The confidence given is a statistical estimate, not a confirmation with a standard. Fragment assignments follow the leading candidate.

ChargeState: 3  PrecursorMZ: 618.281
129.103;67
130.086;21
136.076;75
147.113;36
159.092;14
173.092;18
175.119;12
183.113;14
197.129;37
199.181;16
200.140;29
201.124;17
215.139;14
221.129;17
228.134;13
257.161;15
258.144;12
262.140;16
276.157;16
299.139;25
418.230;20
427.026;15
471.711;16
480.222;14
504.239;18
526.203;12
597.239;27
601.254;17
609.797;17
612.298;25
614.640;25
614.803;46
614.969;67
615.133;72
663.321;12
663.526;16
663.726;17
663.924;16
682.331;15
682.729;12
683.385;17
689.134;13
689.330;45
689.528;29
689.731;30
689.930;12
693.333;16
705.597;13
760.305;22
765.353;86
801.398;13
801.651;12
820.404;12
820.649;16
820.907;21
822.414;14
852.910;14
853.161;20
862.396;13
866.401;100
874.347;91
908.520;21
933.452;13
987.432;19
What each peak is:
y1: 147.113
y2: 262.140
y4: 504.239
y6: 765.353
y7: 866.401
b4: 526.203
b5: 597.239
b6: 760.305
b7: 874.347
b8: 987.432
y1-H2O: 129.103
y1-NH3: 130.086
y5-NH3: 601.254
Imm-Y: 136.076
Imm-W: 159.092
Sequences that fit:
- SWDHAYNITFNNQDK [secure]
PTMs: none; Molecular formula: C82H113N23O27; Monoisotopic mass: 1851.8176 Da; Explained intensity: 38%; Backbone bonds with an ion: 9 of 14; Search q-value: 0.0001; Protein: DNA-directed RNA polymerase III subunit RPC1 (RPO31, P04051); Protein positions: 938-952; Protein's organism: Saccharomyces cerevisiae

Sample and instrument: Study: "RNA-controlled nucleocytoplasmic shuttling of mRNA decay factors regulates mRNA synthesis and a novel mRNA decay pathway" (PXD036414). Species sampled: Saccharomyces cerevisiae. Experimental condition: treatment: anti-FLAG pull-down (bait Xrn1-FLAG); extract: SDS-PAGE in-gel tryptic digest. Peptides were generated by digestion with trypsin. The mass spectrometer used was Q Exactive, with HCD as the fragmentation method.